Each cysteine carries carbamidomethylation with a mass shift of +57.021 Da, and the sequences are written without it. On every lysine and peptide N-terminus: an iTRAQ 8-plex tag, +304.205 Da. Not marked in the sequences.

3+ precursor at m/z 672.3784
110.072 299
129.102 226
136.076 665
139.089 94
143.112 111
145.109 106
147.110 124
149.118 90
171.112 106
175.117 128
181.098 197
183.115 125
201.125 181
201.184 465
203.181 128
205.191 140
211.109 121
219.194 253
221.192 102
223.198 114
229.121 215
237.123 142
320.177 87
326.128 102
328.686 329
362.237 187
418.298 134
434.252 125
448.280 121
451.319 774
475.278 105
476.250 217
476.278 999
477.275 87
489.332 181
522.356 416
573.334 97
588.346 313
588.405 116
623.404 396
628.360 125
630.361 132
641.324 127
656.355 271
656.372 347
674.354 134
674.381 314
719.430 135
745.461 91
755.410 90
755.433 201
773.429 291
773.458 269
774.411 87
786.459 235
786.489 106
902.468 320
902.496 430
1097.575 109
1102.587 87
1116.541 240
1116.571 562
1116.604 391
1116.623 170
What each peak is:
- 451.319: y1
- 522.356: y2
- 623.404: y3
- 786.459: y4
- 362.237: b1
- 476.278: b2
- 573.334: b3
- 674.381: b4
- 773.458: b5
- 902.496: b6
- 1116.571: b8
- 656.372: b4-18
- 755.433: b5-18
- 448.280: a2
- 183.115: TV-18 internal
- 201.125: TV internal
- 211.109: VE-18 internal
- 229.121: VE internal
- 136.076: imm. Y
Likeliest peptide: GNPTVEVDLYTAK (0.99)
Explained intensity: 47%
Cleavages seen: 11 of 12
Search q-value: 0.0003

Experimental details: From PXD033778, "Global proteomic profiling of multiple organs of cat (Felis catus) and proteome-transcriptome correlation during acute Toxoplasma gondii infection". Species: Felis catus. Sample conditions: time: 7 days post-infection. Digestion of the proteins employed trypsin. MS used: TripleTOF 5600.